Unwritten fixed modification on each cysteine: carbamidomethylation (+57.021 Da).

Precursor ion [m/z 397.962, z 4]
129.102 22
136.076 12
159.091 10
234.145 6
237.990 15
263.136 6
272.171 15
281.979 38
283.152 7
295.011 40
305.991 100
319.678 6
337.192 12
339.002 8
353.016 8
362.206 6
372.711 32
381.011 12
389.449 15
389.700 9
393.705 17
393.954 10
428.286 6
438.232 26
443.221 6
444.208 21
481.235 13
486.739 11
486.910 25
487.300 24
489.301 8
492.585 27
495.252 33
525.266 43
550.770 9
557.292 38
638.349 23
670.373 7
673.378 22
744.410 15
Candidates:
#1 LKETQNMAWSKPR - firm
Molecular formula: C69H113N21O20S
Calculated monoisotopic mass: 1587.8191 Da
Bonds covered: 7 of 12
Protein's organism: Homo sapiens
Measured neutral mass: 1587.819 Da
Fragment ions:
m/z 272.171: y2
m/z 487.300: y4
m/z 673.378: y5
m/z 337.192: y5++
m/z 744.410: y6
m/z 372.711: y6++
m/z 438.232: y7++
m/z 495.252: y8++
m/z 492.585: y12+++
m/z 486.739: y8-NH3++
m/z 550.770: y9-NH3++
m/z 393.705: precursor-NH3++++
m/z 159.091: imm. W
m/z 393.954: precursor-NH3++++ M+1

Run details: Sample species: Homo sapiens. The technique used to fragment the peptides was HCD.